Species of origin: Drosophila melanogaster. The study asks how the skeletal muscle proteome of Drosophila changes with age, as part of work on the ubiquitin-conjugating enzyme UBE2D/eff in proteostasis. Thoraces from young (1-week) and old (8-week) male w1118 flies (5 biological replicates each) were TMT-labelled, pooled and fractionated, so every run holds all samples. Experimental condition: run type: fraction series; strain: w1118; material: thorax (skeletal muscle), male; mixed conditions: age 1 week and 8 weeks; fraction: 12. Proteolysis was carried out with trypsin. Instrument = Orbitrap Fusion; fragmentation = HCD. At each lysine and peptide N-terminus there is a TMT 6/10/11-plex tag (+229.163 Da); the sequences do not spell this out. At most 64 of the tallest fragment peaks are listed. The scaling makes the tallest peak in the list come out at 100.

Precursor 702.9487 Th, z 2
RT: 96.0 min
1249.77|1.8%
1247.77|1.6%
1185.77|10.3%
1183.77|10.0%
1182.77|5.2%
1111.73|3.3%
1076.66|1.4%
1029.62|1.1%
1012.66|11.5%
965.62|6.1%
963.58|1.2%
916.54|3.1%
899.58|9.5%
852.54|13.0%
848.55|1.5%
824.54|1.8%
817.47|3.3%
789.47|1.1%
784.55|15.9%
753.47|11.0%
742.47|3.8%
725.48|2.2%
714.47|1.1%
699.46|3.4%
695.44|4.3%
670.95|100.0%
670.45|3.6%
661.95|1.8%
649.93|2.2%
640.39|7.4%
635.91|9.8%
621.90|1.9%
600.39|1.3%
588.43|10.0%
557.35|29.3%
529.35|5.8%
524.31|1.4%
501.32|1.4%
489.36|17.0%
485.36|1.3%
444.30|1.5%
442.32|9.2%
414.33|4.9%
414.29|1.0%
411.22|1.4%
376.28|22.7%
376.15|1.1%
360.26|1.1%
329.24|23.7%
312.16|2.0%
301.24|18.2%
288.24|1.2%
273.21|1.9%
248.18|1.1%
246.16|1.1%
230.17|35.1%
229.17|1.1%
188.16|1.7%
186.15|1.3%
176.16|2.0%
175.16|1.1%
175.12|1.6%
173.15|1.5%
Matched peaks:
- y1 +K, 376.28
- y2 +I, 489.36
- y3 +V, 588.43
- y5 +M[Oxidation]L, 848.55
- y6 +D, 963.58
- y7 +I, 1076.66
- b1 +V, 329.24
- b2 +I, 442.32
- b3 +D, 557.35
- b5 +M[Oxidation]L, 817.47
- b6 +V, 916.54
- b7 +I, 1029.62
- y5-CH4SO, 784.55
- y6-CH4SO, 899.58
- y7-CH4SO, 1012.66
- b4-CH4SO, 640.39
- b5-CH4SO, 753.47
- b6-CH4SO, 852.54
- b7-CH4SO, 965.62
- a1, 301.24
- a2, 414.33
- a3, 529.35
- a5, 789.47
- prec-CH4SO^2+, 670.95
- int. IDM[Oxidation], 376.15
- tag ion, 230.17
Plausible peptides: {"VIDM[Oxidation]LVIK": "99%"}
Explained intensity: 79% | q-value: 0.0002 | Protein: NADH dehydrogenase [ubiquinone] 1 alpha subcomplex subunit 6 (ND-B14, Q7JZK1) | Position in protein: 75-82 | Order taken from the database: M4-L5